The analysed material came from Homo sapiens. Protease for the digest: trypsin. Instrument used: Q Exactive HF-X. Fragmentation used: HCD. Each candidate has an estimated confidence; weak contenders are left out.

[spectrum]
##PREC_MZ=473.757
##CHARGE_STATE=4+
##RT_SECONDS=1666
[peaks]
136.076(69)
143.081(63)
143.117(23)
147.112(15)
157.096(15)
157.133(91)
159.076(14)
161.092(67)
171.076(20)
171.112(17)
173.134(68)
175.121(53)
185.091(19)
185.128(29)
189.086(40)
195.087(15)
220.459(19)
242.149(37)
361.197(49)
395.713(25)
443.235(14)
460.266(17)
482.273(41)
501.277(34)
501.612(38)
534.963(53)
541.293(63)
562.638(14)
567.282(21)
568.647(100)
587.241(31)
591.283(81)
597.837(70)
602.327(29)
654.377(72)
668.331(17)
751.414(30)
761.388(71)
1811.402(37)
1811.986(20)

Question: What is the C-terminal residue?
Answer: R (arginine).

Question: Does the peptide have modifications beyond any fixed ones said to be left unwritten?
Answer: Yes, record trimethylation on K16.

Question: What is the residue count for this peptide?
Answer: Peptide length = 17 residues.

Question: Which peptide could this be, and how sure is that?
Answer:
#1 STTTGHLIYKCGGIDK(me3)R [85%]
#2 other [15%]

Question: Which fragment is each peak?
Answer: y(1) 175.121; y(2)^2 173.134; y(7)^2 395.713; y(9)^2 541.293; y(9)^3 361.197; y(10)^2 597.837; y(11)^2 654.377; y(12)^3 482.273; y(13)^2 751.414; y(13)^3 501.277; y(14)^3 534.963; y(15)^3 568.647; y(16)^3 602.327; b(2) 189.086; b(2)-18 171.076; a(2) 161.092; internal-GI-28 143.117; internal-TG 159.076; internal-GI 171.112; internal-GH 195.087; immonium Y 136.076; y(13)^3 M+1 501.612

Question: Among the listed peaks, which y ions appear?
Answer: y1, y2, y7, y9, y10, y11, y12, y13, y14, y15 and y16.